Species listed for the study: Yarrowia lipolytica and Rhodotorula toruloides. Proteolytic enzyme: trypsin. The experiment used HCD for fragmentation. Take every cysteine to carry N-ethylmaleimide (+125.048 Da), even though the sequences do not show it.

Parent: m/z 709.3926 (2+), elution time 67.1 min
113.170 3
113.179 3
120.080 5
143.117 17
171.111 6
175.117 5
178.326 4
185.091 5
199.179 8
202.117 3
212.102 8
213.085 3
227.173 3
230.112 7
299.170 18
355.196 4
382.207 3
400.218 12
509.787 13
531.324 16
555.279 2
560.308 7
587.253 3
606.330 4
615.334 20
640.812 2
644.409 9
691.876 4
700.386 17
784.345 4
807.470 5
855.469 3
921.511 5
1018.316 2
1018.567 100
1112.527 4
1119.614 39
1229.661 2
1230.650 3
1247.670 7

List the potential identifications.
GIQTPNYIGSLVR
Posterior probability: 0.99
Could also be: n/a

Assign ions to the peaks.
y9 at 1018.567, y10 at 1119.614, y11-H2O++ at 615.334, b3 at 299.170, a2 at 143.117, p-H2O++ at 700.386, y5 at 531.324, y9++ at 509.787, b4 at 400.218, y6 at 644.409, internal PN at 212.102, y10++ at 560.308, internal QT at 230.112, y11 at 1247.670, b2 at 171.111, y7 at 807.470, y8 at 921.511, y1 at 175.117, y11-NH3 at 1230.650, internal QT-CO at 202.117, b4-H2O at 382.207, y11-H2O at 1229.661

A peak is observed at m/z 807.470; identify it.
The peak at m/z 807.470 comes from y7, that is, the last 7 residues (YIGSLVR), charge 1+.

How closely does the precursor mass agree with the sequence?
theoretical_mz=709.3935; error=-1.3 ppm.